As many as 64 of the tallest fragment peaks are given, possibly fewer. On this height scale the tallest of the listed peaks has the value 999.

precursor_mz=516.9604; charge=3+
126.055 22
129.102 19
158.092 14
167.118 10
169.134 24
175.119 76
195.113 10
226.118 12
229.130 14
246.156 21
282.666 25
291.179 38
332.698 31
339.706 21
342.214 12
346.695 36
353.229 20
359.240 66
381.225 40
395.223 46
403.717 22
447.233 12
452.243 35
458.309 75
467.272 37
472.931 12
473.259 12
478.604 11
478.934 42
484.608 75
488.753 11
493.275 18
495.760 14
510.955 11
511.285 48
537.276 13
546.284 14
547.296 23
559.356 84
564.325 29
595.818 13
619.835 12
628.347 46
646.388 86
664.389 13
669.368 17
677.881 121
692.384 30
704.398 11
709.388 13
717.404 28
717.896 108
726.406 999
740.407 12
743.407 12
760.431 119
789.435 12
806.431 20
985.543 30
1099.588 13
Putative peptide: PPVRNPQNSTVLAR 0.99
Modified residues: none | Theoretical neutral mass: 1547.8532 Da | Precursor mass error: +4.0 ppm | Share of listed intensity explained: 85% | Backbone bonds with an ion: 12 of 13 | From protein: Treacle protein (TCOF1, Q13428) | Position in protein: 829-842 | Species: Homo sapiens
Fragment annotation: 175.119 (y1+), 246.156 (y2+), 359.240 (y3+), 458.309 (y4+), 559.356 (y5+), 646.388 (y6+), 760.431 (y7+), 985.543 (y9+), 493.275 (y9++), 1099.588 (y10+), 628.347 (y11++), 677.881 (y12++), 726.406 (y13++), 484.608 (y13+++), 195.113 (b2+), 564.325 (b5+), 282.666 (b5++), 789.435 (b7+), 395.223 (b7++), 452.243 (b8++), 495.760 (b9++), 546.284 (b10++), 595.818 (b11++), 158.092 (y1-NH3+), 229.130 (y2-NH3+), 342.214 (y3-NH3+), 743.407 (y7-NH3+), 619.835 (y11-NH3++), 669.368 (y12-NH3++), 717.404 (y13-H2O++), 717.896 (y13-NH3++), 547.296 (b5-NH3+), 537.276 (b10-H2O++), 167.118 (a2+), 510.955 (prec-H2O+++), 511.285 (prec-NH3+++), 226.118 (internal PQ), 353.229 (internal PVR), 467.272 (internal PVRN), 692.384 (internal PVRNPQ)

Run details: Sample organism: Homo sapiens. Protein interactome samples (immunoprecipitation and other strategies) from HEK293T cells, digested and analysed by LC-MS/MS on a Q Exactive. Experimental condition: strain: HEK293T; material: cells. The protease used was trypsin. Fragmentation technique: HCD.